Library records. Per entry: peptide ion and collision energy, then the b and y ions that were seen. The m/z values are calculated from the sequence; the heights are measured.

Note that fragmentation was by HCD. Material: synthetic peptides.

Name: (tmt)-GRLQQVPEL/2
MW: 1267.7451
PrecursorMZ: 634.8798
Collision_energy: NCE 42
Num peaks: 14
132.102 7 y1
261.145 7 y2
342.721 29 b4(2+)
358.197 45 y3
406.751 100 b5(2+)
443.293 28 b2
456.285 23 b6(2+)
504.811 8 b7(2+)
556.377 16 b3
569.333 12 b8(2+)
684.435 23 b4
812.494 42 b5
911.562 9 b6
982.568 2 y8

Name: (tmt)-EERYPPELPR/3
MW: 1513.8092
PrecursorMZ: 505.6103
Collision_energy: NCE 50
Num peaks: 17
175.119 100 y1
272.172 36 y2
306.179 6 y5(2+)
322.682 58 b3(2+)
359.213 47 b1
385.256 27 y3
404.214 20 b4(2+)
452.740 6 b5(2+)
488.255 42 b2
501.266 5 b6(2+)
514.298 13 y4
565.788 6 b7(2+)
611.351 43 y5
644.357 5 b3
708.404 24 y6
871.467 5 y7
1130.568 2 b7

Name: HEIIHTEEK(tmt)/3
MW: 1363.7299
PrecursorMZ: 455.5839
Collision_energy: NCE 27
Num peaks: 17
267.109 53 b2
315.672 89 b5(2+)
366.195 59 b6(2+)
368.208 23 y4(2+)
376.276 63 y1
380.193 24 b3
430.717 24 b7(2+)
436.737 48 y5(2+)
493.277 83 b4
495.238 9 b8(2+)
505.318 100 y2
549.821 33 y7(2+)
614.343 63 y8(2+)
630.336 24 b5
634.361 75 y3
735.409 67 y4
872.468 7 y5

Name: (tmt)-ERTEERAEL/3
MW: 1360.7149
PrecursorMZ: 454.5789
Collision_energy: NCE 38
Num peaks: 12
132.102 100 y1
258.161 68 b2(2+)
308.684 18 b3(2+)
359.213 74 b1
373.206 48 b4(2+)
437.727 62 b5(2+)
488.283 32 y4
502.262 24 y8(2+)
617.325 66 y5
746.368 34 y6
847.416 36 y7
874.447 18 b5

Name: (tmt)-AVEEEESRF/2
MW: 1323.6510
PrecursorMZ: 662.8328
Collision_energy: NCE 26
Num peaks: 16
166.086 5 y1
301.207 22 b1
322.187 2 y2
400.276 16 b2
409.219 100 y3
529.318 19 b3
538.262 18 y4
580.293 58 b8(2+)
658.361 16 b4
667.305 11 y5
787.404 19 b5
796.347 9 y6
916.446 43 b6
925.390 6 y7
1003.478 4 b7
1024.458 9 y8

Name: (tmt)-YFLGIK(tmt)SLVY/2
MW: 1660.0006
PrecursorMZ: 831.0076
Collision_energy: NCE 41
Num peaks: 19
182.081 2 y1
281.150 3 y2
393.234 100 b1
394.234 11 y3
540.302 96 b2
590.878 35 b6(2+)
634.394 68 b7(2+)
634.894 26 y9(2+)
653.386 53 b3
690.936 31 b8(2+)
710.407 99 b4
740.471 13 b9(2+)
823.492 49 b5
838.524 33 y5
951.608 14 y6
1008.629 24 y7
1121.713 12 y8
1180.749 5 b6
1268.782 14 y9

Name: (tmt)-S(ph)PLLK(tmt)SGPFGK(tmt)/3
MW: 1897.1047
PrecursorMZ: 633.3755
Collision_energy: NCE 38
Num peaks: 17
339.213 4 y4(2+)
376.276 7 y1
397.169 71 b1
433.297 16 y2
539.327 9 b5(2+)
580.366 5 y3
582.843 2 b6(2+)
589.869 30 y7(2+)
611.354 4 b7(2+)
646.411 18 y8(2+)
677.418 17 y4
702.953 5 y9(2+)
720.389 4 b4
734.440 19 y5
751.479 100 y10(2+)
821.472 24 y6
1178.730 1 y7

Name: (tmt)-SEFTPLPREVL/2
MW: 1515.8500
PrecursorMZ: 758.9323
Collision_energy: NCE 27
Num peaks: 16
132.102 2 y1
231.170 7 y2
317.202 24 b1
446.245 55 b2
579.329 53 b8(2+)
593.313 28 b3
613.367 26 y5
643.851 51 b9(2+)
693.385 100 b10(2+)
694.361 66 b4
726.451 4 y6
823.504 54 y7
904.498 60 b6
924.551 19 y8
1071.620 23 y9
1200.662 7 y10

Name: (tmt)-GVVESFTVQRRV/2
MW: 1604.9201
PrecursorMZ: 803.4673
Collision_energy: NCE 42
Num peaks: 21
274.187 35 y2
287.192 97 b1
386.260 100 b2
430.288 60 y3
485.328 51 b3
496.785 4 y8(2+)
558.347 4 y4
561.307 3 y9(2+)
614.371 65 b4
657.415 4 y5
666.877 13 b10(2+)
701.403 41 b5
744.928 25 b11(2+)
848.472 31 b6
949.519 30 b7
992.564 10 y8
1048.588 10 b8
1121.606 6 y9
1176.646 13 b9
1220.675 6 y10
1332.747 14 b10

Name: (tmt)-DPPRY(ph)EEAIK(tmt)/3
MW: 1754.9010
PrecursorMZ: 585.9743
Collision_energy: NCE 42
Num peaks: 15
345.197 100 b1
348.206 2 b4(2+)
376.276 25 y1
442.250 6 b2
489.360 9 y2
534.242 1 b6(2+)
560.397 10 y3
598.763 3 b7(2+)
609.310 4 y7(2+)
634.281 2 b8(2+)
657.836 9 y8(2+)
689.440 4 y4
706.363 43 y9(2+)
818.482 2 y5
1061.512 2 y6

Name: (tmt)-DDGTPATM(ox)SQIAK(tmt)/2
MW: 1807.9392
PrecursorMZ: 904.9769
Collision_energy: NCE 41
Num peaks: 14
345.197 41 b1
376.276 74 y1
447.313 72 y2
460.224 100 b2
517.246 32 b3
560.397 27 y3
618.293 69 b4
688.456 16 y4
715.346 3 b5
775.488 20 y5
786.383 19 b6
887.431 11 b7
922.523 2 y6
1191.661 2 y9

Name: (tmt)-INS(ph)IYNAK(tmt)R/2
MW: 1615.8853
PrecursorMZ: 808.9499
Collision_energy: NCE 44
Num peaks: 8
175.119 100 y1
343.254 98 b1
457.297 75 b2
532.377 15 y2
603.414 12 y3
717.457 13 y4
880.520 17 y5
993.604 19 y6